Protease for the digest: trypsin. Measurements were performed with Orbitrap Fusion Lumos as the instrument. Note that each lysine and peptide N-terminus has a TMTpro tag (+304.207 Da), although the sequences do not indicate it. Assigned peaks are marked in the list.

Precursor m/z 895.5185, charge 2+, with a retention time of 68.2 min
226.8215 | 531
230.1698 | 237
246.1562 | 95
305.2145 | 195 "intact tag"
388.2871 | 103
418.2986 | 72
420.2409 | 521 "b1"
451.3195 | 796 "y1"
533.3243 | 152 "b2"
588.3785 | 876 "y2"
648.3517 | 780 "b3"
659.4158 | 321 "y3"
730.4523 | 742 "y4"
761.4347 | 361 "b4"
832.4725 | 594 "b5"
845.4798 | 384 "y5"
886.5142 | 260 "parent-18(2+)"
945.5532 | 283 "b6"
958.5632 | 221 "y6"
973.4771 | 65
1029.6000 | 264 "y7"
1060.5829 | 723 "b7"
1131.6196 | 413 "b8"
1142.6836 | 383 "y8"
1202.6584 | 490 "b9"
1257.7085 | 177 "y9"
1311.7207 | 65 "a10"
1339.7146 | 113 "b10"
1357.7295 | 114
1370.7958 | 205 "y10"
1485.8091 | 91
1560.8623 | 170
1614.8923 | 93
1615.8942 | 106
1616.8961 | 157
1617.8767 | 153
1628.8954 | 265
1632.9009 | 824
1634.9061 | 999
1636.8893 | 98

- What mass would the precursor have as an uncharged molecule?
  A neutral mass of 1789.022 Da follows from (m/z − 1.00728) × 2.

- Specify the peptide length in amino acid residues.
  11 residues in total.

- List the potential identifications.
    DIDLALDAAHK, 99%

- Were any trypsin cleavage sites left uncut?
  None were missed.